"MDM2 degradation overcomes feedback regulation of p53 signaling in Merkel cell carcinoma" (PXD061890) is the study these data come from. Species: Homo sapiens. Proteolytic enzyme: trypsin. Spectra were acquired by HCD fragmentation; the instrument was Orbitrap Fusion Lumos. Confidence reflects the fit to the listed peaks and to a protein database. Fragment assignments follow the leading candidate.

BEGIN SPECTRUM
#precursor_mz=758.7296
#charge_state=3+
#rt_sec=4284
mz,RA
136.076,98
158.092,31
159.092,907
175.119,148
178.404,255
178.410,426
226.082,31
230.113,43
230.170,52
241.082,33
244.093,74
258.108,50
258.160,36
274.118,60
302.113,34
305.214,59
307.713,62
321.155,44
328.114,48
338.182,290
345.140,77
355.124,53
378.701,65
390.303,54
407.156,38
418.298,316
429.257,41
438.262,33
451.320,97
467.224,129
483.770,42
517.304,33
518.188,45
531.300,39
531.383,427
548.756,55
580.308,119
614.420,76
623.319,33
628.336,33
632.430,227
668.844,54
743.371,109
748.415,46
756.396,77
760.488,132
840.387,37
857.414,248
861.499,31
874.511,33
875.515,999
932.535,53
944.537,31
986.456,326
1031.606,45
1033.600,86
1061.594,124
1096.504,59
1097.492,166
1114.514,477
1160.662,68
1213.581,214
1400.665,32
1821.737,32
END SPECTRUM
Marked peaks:
136.076 → imm(Y)
158.092 → y1-NH3
159.092 → imm(W)
175.119 → y1
230.113 → TQ internal
244.093 → QD internal
258.108 → QE internal
274.118 → DW-CO internal
302.113 → DW internal
305.214 → whole tag
321.155 → y2-NH3
338.182 → y2
345.140 → TQD internal
390.303 → a1
407.156 → ENY internal
418.298 → b1
467.224 → y3
531.383 → b2
548.756 → y8-H2O++
580.308 → y4
614.420 → b3-H2O
632.430 → b3
743.371 → y5
760.488 → b4
840.387 → y6-NH3
857.414 → y6
875.515 → b5
986.456 → y7
1033.600 → a6
1061.594 → b6
1096.504 → y8-H2O
1097.492 → y8-NH3
1114.514 → y8
1160.662 → b7
1213.581 → y9
Best match: (+304.21)-LLTQDWVQENYLEYR - 0.99
Modifications: a TMTpro tag on the N-terminus
Elemental formula: C98[13C]7H157N23[15N]2O31
Calculated monoisotopic mass: 2273.1653 Da
Precursor mass error: +0.7 ppm
Intensity explained: 77%
Bond coverage: 14 of 14